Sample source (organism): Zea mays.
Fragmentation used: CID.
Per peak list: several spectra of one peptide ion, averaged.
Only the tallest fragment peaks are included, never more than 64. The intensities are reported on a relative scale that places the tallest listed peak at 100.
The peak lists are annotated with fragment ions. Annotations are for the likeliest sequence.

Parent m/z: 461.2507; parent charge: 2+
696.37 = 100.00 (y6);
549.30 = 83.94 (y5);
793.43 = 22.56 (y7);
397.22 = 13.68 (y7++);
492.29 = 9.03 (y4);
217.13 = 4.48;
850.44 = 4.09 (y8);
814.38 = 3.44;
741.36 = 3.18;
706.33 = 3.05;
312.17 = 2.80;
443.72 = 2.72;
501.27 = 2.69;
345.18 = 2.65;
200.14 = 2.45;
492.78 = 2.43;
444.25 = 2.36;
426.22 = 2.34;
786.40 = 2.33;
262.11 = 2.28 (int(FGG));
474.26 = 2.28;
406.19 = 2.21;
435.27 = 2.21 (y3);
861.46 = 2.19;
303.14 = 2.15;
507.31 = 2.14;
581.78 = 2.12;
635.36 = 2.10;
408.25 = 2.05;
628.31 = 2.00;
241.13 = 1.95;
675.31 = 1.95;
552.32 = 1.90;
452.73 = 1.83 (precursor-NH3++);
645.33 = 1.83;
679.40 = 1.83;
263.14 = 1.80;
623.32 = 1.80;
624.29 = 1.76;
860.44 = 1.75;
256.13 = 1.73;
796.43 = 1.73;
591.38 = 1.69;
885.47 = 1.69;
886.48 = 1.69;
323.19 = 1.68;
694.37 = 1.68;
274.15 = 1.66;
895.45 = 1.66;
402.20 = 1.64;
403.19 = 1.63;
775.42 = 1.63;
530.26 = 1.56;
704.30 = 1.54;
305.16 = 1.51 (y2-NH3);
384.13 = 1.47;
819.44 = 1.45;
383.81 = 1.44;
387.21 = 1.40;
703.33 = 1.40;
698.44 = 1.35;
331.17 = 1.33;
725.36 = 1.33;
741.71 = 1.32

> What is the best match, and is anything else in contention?
AGPFGGIFR 99%

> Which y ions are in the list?
y3, y4, y5, y6, y7 and y8.

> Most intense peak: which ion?
mz=696.37; ion=y6; description=the last 6 residues (FGGIFR), charge 1+

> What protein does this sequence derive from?
Tubulin beta-3 chain (TUBB3, Q43695), residues 78 to 86 (other genes whose proteins hold it: 1).

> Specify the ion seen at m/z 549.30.
The signal at m/z 549.30 corresponds to y5, namely the last 5 residues (GGIFR), charge 1+.